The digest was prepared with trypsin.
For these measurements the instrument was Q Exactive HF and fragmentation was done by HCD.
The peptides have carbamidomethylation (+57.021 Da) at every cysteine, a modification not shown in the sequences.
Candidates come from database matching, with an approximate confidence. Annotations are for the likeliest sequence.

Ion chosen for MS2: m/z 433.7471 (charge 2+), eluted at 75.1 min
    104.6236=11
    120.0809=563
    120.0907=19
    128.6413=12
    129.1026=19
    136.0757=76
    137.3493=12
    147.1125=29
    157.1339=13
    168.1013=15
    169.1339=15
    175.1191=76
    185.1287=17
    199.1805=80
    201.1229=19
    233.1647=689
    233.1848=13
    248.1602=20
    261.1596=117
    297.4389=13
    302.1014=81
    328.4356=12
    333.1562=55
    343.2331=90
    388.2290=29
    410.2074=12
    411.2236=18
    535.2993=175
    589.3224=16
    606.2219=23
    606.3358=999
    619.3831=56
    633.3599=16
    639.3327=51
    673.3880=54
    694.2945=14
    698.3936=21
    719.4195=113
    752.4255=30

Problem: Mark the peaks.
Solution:
ion	m/z
y1	175.1191
y3	388.2290
y4	535.2993
y5	606.3358
y6	719.4195
b2	261.1596
a2	233.1647
internal IA-CO	157.1339
internal IA	185.1287
internal AFN	333.1562
immonium F	120.0809

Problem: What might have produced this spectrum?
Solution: FIAFNVR, secure, 99%

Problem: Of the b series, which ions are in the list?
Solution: b2.

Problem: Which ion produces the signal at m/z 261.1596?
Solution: That peak, m/z 261.1596, is b2: the first 2 residues (FI), charge 1+.

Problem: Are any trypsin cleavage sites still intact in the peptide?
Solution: Zero.